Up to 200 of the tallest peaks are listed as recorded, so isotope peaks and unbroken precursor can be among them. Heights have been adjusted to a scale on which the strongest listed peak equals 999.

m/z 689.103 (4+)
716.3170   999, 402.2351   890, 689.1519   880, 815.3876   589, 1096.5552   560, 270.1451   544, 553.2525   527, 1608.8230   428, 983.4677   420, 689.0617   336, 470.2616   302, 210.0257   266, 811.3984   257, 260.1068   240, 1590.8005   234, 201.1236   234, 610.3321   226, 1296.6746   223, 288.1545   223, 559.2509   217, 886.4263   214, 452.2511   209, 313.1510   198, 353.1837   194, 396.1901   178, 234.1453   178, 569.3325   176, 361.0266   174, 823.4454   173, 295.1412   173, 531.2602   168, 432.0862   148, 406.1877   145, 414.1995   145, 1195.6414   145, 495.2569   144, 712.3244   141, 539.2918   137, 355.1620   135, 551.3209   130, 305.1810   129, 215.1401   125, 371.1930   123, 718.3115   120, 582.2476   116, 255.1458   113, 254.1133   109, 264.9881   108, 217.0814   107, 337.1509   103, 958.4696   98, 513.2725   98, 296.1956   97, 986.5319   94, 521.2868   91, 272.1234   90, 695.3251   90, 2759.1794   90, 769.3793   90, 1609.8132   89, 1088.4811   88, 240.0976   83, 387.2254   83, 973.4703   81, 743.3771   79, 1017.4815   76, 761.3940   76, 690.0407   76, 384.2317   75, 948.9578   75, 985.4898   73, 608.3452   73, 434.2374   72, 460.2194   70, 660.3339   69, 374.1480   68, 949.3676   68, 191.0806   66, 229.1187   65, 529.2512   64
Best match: SSLVTVPSSTWPSQTVIC(cam)NVAHPASK [99%]
Chemical formula: C120H193N33O39S; Share of listed intensity explained: 42%; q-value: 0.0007; Neutral mass: 2752.383 Da; Stretches of unproven order: S1-L3, T5-W11, P12-Q14, N19-V20, S25-K26
Assignments:
ion	m/z
y2	234.1453
y3	305.1810
y4	402.2351
y5	539.2918
y5++	270.1451
y6	610.3321
y8	823.4454
y9	983.4677
y10	1096.5552
y11	1195.6414
y12	1296.6746
y15	1608.8230
b3	288.1545
b4	387.2254
y4-H2O	384.2317
y5-H2O	521.2868
y15-H2O	1590.8005
b5-H2O	470.2616
b6-H2O	569.3325
int PSS-H2O	254.1133
int PSS	272.1234
int PSQ-H2O	295.1412
int PSQ	313.1510
int VPSS	371.1930
int C(cam)NV	374.1480
int PSQT	414.1995
int PSSTW	559.2509
y15 iso1	1609.8132

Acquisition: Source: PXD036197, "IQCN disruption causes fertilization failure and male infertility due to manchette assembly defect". In terms of species, the sample is from Mus musculus. Sample details: strain: C57BL/6J; material: testis; time: 8 weeks of age; extract: calmodulin immunoprecipitation eluate. Protein digestion was performed with trypsin. Acquisition was done on Q Exactive HF. Note that fragments of known charge are reported as if singly charged.